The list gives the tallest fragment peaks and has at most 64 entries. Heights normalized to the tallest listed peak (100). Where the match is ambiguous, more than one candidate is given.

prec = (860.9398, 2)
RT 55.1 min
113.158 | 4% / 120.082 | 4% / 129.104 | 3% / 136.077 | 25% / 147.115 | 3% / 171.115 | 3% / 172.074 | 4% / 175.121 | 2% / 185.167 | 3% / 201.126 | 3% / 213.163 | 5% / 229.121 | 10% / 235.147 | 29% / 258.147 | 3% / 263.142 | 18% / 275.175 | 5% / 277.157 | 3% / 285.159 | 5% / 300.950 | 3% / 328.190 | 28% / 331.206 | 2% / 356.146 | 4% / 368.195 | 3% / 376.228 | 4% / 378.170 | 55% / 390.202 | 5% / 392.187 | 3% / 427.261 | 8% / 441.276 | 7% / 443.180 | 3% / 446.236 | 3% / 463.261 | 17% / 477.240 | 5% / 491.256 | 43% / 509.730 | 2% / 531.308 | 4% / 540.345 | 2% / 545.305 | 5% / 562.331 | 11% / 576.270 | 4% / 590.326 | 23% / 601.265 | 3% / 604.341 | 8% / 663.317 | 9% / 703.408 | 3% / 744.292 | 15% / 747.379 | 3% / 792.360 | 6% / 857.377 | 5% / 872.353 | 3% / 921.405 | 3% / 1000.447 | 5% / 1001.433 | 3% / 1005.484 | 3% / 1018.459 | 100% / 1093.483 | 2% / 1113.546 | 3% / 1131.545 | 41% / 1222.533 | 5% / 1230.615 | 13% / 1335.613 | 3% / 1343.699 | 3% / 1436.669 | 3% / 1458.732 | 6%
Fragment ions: 1018.46 is y8 | 378.17 is b3 | 491.26 is b4 | 1131.55 is y9 | 235.15 is a2 | 328.19 is int VDL | 136.08 is immonium Y | 590.33 is b5 | 263.14 is b2 | 463.26 is a4 | 744.29 is int PEEAW(+15.99)D | 1230.62 is y10 | 562.33 is a5 | 229.12 is int DL | 663.32 is y5 | 427.26 is int VDLV | 441.28 is int DLVI | 792.36 is y6 | 1458.73 is y12 | 213.16 is int LV | 390.20 is y3 | 275.18 is y2 | 1000.45 is y8-H2O | 147.12 is y1 | 129.10 is y1-H2O | 201.13 is int DL-CO | 1001.43 is y8-NH3 | 258.15 is y2-NH3 | 703.41 is b6 | 921.41 is y7 | 185.17 is int LV-CO | 1343.70 is y11 | 509.73 is y8++
Proposed sequence: YVDLVIPEEAW(+15.99)DQK
How sure: likely
Close rivals: none
Neutral mass: 1719.865 Da

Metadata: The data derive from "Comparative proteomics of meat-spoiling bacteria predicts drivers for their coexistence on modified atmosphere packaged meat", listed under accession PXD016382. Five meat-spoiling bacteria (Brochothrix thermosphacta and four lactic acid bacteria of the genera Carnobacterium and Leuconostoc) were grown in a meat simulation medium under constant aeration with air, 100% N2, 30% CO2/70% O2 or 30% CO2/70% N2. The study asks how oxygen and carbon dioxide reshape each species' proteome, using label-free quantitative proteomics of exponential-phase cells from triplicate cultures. Conditions of this sample: material: bacterial cells; medium: meat simulation medium; time: exponential growth phase. The proteins were cleaved with trypsin. The instrument in this experiment was Q Exactive HF-X; ions were fragmented by HCD.